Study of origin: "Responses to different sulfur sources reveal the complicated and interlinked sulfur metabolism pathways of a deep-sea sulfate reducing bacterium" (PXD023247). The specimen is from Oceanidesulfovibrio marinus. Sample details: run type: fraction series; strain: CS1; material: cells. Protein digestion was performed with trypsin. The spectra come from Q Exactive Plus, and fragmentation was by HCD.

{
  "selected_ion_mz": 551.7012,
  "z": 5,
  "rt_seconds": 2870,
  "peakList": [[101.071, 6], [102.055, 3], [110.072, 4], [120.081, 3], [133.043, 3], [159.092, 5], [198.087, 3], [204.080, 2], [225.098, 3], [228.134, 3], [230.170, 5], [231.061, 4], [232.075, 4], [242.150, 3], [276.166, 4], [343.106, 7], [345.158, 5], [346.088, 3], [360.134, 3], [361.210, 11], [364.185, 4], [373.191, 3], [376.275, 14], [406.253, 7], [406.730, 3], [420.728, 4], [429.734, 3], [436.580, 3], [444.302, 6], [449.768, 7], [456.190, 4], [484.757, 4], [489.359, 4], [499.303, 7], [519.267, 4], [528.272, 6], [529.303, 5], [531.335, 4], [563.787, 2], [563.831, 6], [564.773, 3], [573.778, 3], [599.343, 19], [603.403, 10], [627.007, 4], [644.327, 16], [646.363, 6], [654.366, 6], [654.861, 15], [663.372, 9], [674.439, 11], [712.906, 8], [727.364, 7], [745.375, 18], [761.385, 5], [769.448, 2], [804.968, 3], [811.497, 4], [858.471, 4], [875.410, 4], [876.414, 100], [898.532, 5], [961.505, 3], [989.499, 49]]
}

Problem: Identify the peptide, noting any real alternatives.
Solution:
- [TMT6plex]-MPADTLQC[Carbamidomethyl]ALVQAEVSHANIK[TMT6plex] (confidence 99%)

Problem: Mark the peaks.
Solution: 101.071 -> imm. Q, 102.055 -> imm. E, 110.072 -> imm. H, 133.043 -> imm. C(cam), 204.080 -> int C[Carbamidomethyl]A-CO, 225.098 -> int SH, 228.134 -> int VQ, 230.170 -> intact tag, 232.075 -> int C[Carbamidomethyl]A, 242.150 -> int LQ, 345.158 -> int C[Carbamidomethyl]AL, 360.134 -> int QC[Carbamidomethyl]A, 361.210 -> b1, 376.275 -> y1, 406.253 -> y5++, 449.768 -> y6++, 489.359 -> y2, 499.303 -> y7++, 529.303 -> b3, 599.343 -> y9++, 603.403 -> y3, 644.327 -> b4, 654.366 -> y10-H2O++, 654.861 -> y10-NH3++, 663.372 -> y10++, 674.439 -> y4, 712.906 -> y11++, 727.364 -> b5-H2O, 745.375 -> b5, 769.448 -> y12++, 804.968 -> y13++, 811.497 -> y5, 898.532 -> y6

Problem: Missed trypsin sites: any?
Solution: No site was missed.

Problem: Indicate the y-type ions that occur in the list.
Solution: y1, y2, y3, y4, y5, y6, y7, y9, y10, y11, y12 and y13.

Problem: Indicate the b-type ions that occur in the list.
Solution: b1, b3, b4 and b5.